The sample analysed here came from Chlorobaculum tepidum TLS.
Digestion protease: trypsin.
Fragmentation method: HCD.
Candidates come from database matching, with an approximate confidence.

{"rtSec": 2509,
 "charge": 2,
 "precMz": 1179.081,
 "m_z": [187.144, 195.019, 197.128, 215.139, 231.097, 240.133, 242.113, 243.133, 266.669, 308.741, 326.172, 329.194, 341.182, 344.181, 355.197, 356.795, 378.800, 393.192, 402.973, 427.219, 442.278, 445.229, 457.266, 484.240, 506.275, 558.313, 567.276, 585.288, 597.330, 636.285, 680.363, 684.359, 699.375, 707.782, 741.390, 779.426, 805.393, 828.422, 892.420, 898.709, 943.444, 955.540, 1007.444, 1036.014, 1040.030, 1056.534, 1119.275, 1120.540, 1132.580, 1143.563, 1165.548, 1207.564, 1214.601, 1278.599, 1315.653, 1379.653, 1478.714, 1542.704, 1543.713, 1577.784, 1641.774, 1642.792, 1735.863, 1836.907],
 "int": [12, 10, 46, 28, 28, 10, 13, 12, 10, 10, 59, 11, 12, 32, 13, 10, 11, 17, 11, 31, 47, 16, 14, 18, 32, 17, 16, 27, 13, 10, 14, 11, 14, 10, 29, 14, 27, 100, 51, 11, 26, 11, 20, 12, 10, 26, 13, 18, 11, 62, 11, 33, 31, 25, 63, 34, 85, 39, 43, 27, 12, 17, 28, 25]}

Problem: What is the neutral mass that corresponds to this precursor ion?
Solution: It comes to 2356.147 Da, via (m/z − 1.00728) × 2.

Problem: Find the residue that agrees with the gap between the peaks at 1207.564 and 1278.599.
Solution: Taking the difference yields 71.035, in agreement with alanine (A), residue mass 71.037.

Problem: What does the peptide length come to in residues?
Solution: 22 residues long.

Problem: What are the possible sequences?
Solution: ITELTGTVYTASLDSPSDIAM(+15.99)R (firm, 99%)

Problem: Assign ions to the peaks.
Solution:
mz,ion
187.144,a2
197.128,b2-H2O
215.139,b2
326.172,b3-H2O
329.194,y3-CH4SO
344.181,b3
393.192,y3
442.278,y4-CH4SO
445.229,TELT internal
457.266,b4
484.240,PSDIA internal
506.275,y4
558.313,b5
597.330,b6-H2O
741.390,y7-CH4SO
805.393,y7
828.422,y8-CH4SO
892.420,y8
943.444,y9-CH4SO
1007.444,y9
1056.534,y10-CH4SO
1120.540,y10
1132.580,b11-H2O
1143.563,y11-CH4SO
1207.564,y11
1214.601,y12-CH4SO
1278.599,y12
1315.653,y13-CH4SO
1379.653,y13
1478.714,y14-CH4SO
1542.704,y14
1543.713,y14+i
1577.784,y15-CH4SO
1641.774,y15
1836.907,y18-CH4SO

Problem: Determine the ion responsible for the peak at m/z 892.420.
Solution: m/z 892.420 represents y8, namely the last 8 residues (SPSDIAMR), charge 1+.